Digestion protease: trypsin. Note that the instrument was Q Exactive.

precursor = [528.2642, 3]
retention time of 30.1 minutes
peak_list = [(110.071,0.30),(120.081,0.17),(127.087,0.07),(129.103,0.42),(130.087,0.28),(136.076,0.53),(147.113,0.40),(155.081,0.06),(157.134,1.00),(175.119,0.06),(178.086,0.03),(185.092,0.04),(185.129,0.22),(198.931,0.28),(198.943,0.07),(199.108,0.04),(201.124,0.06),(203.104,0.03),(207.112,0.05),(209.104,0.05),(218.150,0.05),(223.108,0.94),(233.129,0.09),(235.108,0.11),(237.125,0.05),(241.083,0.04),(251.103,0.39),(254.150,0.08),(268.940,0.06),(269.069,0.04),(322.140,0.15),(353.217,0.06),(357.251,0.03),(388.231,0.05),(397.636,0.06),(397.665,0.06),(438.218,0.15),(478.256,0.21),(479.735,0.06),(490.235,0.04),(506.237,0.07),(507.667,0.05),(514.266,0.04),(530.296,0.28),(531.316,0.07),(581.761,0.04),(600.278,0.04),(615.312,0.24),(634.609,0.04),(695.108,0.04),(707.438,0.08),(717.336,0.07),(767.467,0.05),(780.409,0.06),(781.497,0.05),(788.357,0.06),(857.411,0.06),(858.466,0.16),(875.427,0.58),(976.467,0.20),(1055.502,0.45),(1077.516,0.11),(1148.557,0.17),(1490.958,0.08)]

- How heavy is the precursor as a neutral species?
  The calculation (m/z − 1.00728) × 3 returns 1581.771 Da.

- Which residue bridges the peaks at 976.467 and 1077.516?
  The spacing of 101.049 matches threonine (T), whose residue mass is 101.048.

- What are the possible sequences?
  AISYATTPYHTTEK (confident, 99%)

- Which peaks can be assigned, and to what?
  H immonium (110.07), y1-H2O+ (129.10), y1-NH3+ (130.09), Y immonium (136.08), y1+ (147.11), a2+ (157.13), int. TT-H2O (185.09), b2+ (185.13), int. TP (199.11), int. IS (201.12), int. TT (203.10), int. YA-CO (207.11), int. SY-CO (223.11), int. YA (235.11), int. SY (251.10), b3-H2O+ (254.15), int. SYA (322.14), y7++ (438.22), y4+ (478.26), y8-H2O++ (479.74), int. PYHTT (600.28), y5+ (615.31), y7-H2O+ (857.41), y7+ (875.43), y8+ (976.47), y9+ (1077.52), y10+ (1148.56)

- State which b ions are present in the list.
  b2.